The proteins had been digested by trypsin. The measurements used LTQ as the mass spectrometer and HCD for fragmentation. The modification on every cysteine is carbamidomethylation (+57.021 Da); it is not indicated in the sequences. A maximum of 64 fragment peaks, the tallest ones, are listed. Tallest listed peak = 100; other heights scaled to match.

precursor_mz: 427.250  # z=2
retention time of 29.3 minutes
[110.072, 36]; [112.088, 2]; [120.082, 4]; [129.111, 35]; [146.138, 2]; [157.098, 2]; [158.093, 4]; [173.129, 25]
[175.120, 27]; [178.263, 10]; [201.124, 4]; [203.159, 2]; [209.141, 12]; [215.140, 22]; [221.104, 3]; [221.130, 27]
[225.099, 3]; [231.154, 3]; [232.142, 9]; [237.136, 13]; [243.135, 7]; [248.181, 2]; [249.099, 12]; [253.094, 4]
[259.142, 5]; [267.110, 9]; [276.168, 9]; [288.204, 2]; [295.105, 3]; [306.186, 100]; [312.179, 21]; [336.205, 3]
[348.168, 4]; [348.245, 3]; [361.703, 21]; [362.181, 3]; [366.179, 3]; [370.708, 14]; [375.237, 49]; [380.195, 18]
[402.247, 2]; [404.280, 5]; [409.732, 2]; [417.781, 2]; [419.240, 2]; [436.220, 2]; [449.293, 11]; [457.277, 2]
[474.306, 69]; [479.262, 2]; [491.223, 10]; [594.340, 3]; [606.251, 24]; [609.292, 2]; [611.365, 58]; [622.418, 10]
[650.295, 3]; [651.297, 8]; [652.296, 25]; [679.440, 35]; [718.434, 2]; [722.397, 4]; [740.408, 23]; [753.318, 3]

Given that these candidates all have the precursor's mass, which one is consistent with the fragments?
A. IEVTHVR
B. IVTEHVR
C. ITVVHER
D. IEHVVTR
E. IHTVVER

The answer is D, IEHVVTR.

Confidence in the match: high, 99%
Assigned peaks:
| m/z | ion |
|---|---|
| 175.120 | y1+ |
| 276.168 | y2+ |
| 375.237 | y3+ |
| 474.306 | y4+ |
| 611.365 | y5+ |
| 306.186 | y5++ |
| 740.408 | y6+ |
| 370.708 | y6++ |
| 243.135 | b2+ |
| 380.195 | b3+ |
| 479.262 | b4+ |
| 158.093 | y1-NH3+ |
| 259.142 | y2-NH3+ |
| 457.277 | y4-NH3+ |
| 594.340 | y5-NH3+ |
| 722.397 | y6-H2O+ |
| 361.703 | y6-H2O++ |
| 362.181 | b3-H2O+ |
| 215.140 | a2+ |
| 173.129 | internal VT-CO |
| 201.124 | internal VT |
| 209.141 | internal HV-CO |
| 237.136 | internal HV |
| 249.099 | internal EH-H2O |
| 267.110 | internal EH |
| 336.205 | internal HVV |
| 348.168 | internal EHV-H2O |
| 366.179 | internal EHV |
| 110.072 | imm. H |
| 112.088 | imm. R-NH3 |